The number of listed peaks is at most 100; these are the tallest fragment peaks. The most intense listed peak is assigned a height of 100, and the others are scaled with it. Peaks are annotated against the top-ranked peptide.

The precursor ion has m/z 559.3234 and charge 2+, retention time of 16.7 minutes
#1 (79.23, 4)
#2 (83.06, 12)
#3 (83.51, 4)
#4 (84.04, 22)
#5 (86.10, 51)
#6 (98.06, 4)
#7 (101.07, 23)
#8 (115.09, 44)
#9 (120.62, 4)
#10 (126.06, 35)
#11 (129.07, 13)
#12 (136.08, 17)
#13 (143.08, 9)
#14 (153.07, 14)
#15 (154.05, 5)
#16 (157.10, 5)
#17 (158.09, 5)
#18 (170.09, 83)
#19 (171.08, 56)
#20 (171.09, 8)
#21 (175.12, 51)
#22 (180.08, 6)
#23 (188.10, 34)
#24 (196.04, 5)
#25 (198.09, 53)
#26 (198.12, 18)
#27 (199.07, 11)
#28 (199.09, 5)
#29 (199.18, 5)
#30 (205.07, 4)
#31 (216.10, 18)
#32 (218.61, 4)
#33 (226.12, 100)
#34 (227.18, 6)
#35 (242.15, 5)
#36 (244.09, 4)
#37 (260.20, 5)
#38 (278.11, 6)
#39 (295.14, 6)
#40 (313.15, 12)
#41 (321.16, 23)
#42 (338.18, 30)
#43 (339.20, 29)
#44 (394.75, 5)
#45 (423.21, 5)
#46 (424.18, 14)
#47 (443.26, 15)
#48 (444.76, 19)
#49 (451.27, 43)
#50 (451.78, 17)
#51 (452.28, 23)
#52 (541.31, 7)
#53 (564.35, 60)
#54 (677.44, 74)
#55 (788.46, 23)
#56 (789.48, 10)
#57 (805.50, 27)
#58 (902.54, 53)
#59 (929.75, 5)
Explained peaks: 175.12 (y1 +R); 338.18 (y2 +Y); 451.27 (y3 +I); 564.35 (y4 +L); 677.44 (y5 +L); 805.50 (y6 +Q); 902.54 (y7 +P); 451.78 (y7++); 216.10 (b2 +QS); 313.15 (b3 +P); 158.09 (y1-NH3); 321.16 (y2-NH3); 788.46 (y6-NH3); 443.26 (y7-NH3++); 198.09 (b2-H2O); 199.07 (b2-NH3); 295.14 (b3-H2O); 424.18 (b4-NH3); 101.07 (a1); 188.10 (a2); 198.12 (int. PQ-CO); 199.18 (int. LL-CO); 226.12 (int. PQ); 227.18 (int. LL); 242.15 (int. QL); 339.20 (int. PQL); 84.04 (imm Q-NH3); 86.10 (imm L/I); 136.08 (imm Y); 199.09 (b2-H2O isotope)
Top hit: QSPQLLIYR [99%]
Modified residues: none
Molecular formula: C51H84N14O14
Calculated monoisotopic mass: 1116.6291 Da
Precursor error: +2.8 ppm
Bonds covered: 7 of 8
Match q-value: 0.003
Precursor neutral mass: 1116.632 Da
Residues whose order the peaks leave open: Q1-S2

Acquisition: Digestion was done with trypsin. The fragmentation method was HCD, and the measurements were made on Q Exactive.